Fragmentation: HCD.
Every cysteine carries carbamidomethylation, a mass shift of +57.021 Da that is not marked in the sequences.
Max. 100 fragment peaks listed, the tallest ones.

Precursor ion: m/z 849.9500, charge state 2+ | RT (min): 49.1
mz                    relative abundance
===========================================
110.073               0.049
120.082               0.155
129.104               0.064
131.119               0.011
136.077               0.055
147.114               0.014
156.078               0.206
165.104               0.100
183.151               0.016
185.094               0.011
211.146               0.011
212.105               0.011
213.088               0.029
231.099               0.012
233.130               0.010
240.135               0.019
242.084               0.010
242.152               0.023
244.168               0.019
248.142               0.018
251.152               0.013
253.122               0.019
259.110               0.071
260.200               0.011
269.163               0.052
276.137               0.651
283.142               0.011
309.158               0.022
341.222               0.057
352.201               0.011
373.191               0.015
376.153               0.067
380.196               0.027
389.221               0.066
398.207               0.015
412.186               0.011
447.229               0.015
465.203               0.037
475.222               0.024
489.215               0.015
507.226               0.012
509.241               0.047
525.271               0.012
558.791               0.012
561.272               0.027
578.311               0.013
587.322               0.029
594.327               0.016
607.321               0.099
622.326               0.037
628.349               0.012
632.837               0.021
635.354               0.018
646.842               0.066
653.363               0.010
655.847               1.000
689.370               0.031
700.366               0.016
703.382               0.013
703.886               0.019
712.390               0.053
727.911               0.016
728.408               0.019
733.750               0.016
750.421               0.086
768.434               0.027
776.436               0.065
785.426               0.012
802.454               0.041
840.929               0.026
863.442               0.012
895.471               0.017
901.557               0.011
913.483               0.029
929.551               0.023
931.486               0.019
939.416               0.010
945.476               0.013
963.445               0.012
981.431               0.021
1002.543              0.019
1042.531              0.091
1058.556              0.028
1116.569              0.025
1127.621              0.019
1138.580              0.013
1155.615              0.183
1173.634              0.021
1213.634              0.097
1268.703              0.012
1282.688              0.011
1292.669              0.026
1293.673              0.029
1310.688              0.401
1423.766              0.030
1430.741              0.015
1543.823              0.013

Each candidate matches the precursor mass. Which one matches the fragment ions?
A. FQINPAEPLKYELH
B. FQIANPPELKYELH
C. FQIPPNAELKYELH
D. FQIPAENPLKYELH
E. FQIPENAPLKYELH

C, which is FQIPPNAELKYELH.

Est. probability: 99%
Annotation: 110.073 [imm. H]; 120.082 [imm. F]; 136.077 [imm. Y]; 156.078 [y1]; 183.151 [int(IP-CO)]; 211.146 [int(IP)]; 212.105 [int(PN)]; 242.152 [int(QI)]; 248.142 [a2]; 251.152 [y2-H2O]; 259.110 [b2-NH3]; 269.163 [y2]; 276.137 [b2]; 283.142 [int(PNA)]; 309.158 [int(PPN)]; 380.196 [y3-H2O]; 389.221 [b3]; 398.207 [y3]; 412.186 [int(PNAE)]; 509.241 [int(PPNAE)]; 525.271 [int(PNAEL)]; 558.791 [y9^2]; 561.272 [y4]; 607.321 [y10^2]; 622.326 [int(PPNAEL)]; 646.842 [y11-H2O^2]; 655.847 [y11^2]; 689.370 [y5]; 703.382 [y12-H2O^2]; 703.886 [y12-H2O^2 13C]; 712.390 [y12^2]; 785.426 [y6-NH3]; 802.454 [y6]; 913.483 [y7-H2O]; 931.486 [y7]; 1002.543 [y8]; 1116.569 [y9]; 1213.634 [y10]; 1292.669 [y11-H2O]; 1293.673 [y11-NH3]; 1310.688 [y11]; 1423.766 [y12]; 1430.741 [b12]; 1543.823 [b13]